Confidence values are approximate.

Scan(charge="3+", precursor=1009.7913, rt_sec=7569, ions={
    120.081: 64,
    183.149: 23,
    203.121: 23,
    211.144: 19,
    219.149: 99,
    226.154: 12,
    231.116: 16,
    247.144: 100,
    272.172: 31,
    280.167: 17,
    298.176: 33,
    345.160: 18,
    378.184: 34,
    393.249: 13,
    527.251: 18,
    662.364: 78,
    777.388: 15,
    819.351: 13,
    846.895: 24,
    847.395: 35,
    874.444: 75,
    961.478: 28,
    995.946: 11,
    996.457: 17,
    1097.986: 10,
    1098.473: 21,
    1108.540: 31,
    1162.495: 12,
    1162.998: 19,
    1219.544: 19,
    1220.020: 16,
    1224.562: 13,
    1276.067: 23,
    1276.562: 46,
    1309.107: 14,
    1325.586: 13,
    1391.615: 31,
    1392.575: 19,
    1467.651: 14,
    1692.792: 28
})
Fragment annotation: 272.172 -> y2+, 662.364 -> y6+, 777.388 -> y7+, 874.444 -> y8+, 961.478 -> y9+, 1108.540 -> y10+, 1467.651 -> y13+, 1692.792 -> y15+, 846.895 -> y15++, 1097.986 -> y19++, 1162.495 -> y20++, 1276.067 -> y22++, 1325.586 -> y23++, 247.144 -> b2+, 378.184 -> b3+, 219.149 -> a2+, 183.149 -> internal-IP-CO, 203.121 -> internal-VM-CO, 211.144 -> internal-IP, 226.154 -> internal-PK, 231.116 -> internal-VM, 345.160 -> internal-MVN, 120.081 -> immonium F, 847.395 -> y15++ 13C, 1162.998 -> y20++ 13C, 1276.562 -> y22++ 13C
Possible peptides:
1. FVMVNLEDEEEPKDEDFSPDGGYIPR - firm
Modified residues: none | Elemental formula: C133H195N31O48S | Backbone bonds with an ion: 13 of 25 | Protein: Thioredoxin domain-containing protein 12 (TXNDC12, O95881) | Species: Homo sapiens | Observed mass: 3026.352 Da

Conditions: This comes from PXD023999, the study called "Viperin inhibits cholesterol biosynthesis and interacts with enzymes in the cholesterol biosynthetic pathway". Organism: Homo sapiens. The study asks how the antiviral protein viperin affects cholesterol biosynthesis and which proteins it binds. FLAG-tagged viperin or empty vector was expressed in HEK293T cells, and anti-FLAG immunoprecipitates were analysed by label-free proteomics in triplicate to define the viperin interactome. Sample conditions: strain: HEK293T; material: cells; genotype: 3x-FLAG-viperin overexpression; treatment: anti-FLAG pull-down; extract: anti-FLAG immunoprecipitation. For digestion, trypsin was used. Note that the data were acquired on Orbitrap Fusion with HCD fragmentation.